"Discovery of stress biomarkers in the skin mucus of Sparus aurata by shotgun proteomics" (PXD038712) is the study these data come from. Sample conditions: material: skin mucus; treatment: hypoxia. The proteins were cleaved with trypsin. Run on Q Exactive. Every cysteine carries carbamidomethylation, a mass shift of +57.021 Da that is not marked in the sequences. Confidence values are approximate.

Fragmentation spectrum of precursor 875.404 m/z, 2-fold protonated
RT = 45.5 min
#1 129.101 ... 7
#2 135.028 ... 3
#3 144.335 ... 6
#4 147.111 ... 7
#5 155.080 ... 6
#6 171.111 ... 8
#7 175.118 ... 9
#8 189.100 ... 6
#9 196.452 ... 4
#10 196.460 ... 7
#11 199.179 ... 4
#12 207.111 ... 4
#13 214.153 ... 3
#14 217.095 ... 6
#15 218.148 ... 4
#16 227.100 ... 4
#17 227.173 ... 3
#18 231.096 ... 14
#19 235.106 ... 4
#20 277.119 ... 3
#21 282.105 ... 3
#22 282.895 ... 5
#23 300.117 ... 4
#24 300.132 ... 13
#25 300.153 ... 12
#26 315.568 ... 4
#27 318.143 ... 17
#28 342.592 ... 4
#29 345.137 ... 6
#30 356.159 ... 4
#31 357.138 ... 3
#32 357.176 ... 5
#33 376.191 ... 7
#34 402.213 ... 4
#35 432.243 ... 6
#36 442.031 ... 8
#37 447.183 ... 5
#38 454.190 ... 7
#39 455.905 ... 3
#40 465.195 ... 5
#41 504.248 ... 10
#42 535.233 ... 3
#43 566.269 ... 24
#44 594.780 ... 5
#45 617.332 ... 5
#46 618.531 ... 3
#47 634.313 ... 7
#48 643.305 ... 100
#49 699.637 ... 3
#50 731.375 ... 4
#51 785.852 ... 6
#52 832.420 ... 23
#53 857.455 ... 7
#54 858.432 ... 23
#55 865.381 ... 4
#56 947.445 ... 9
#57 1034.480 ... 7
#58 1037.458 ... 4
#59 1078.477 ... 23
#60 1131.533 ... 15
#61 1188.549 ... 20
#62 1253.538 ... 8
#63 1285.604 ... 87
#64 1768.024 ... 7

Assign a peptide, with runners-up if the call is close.
FSTEPGPSDTNLQSNR
Match confidence: confident

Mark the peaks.
175.118 [y1], 376.191 [y3], 504.248 [y4], 617.332 [y5], 731.375 [y6], 832.420 [y7], 947.445 [y8], 1034.480 [y9], 1131.533 [y10], 566.269 [y10 2+], 1188.549 [y11], 594.780 [y11 2+], 1285.604 [y12], 643.305 [y12 2+], 235.106 [b2], 465.195 [b4], 217.095 [b2-H2O], 318.143 [b3-H2O], 447.183 [b4-H2O], 207.111 [a2], 155.080 [internal PG], 227.100 [internal EP], 231.096 [internal TE], 282.105 [internal PSD-H2O], 300.117 [internal PSD], 357.138 [internal GPSD], 454.190 [internal PGPSD]

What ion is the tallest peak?
At m/z 643.305 the ion is y12 2+, which denotes the last 12 residues (PGPSDTNLQSNR), charge 2+.